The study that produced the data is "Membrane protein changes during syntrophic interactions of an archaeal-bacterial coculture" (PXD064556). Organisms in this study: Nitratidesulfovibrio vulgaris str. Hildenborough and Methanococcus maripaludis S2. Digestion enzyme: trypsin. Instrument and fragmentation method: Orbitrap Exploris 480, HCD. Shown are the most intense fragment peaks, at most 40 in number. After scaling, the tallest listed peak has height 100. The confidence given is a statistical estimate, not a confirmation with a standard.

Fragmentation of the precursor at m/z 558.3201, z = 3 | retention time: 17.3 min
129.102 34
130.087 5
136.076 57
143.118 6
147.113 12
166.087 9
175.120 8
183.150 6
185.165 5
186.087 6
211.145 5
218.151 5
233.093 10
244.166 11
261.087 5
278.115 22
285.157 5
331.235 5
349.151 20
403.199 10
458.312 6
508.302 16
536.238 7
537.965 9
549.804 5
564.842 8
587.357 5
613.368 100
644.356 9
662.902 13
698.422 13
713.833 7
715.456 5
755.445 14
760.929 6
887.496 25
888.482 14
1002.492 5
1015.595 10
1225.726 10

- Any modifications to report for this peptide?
  No.

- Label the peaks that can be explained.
  imm(Y): 136.076
y1: 175.120
int PL-28: 183.150
int NA: 186.087
int PL: 211.145
b2-17: 261.087
b2: 278.115
int NAV: 285.157
b3: 349.151
y4: 458.312
y9^2: 508.302
y10^2: 564.842
y5: 587.357
y11^2: 613.368
y12^2: 662.902
y13^2: 698.422
y6: 715.456
y14^2: 755.445
y8: 887.496
y9: 1015.595
y11: 1225.726

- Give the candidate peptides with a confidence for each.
  YNAVPLKGDKELAVR
Estimated confidence: high

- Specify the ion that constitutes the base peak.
  The signal at m/z 613.368 is annotated y11^2: the last 11 residues (PLKGDKELAVR), charge 2+.

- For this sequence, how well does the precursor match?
  By calculation the m/z is 558.3175, which means an error of +4.6 ppm.

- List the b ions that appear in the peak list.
  b2 and b3.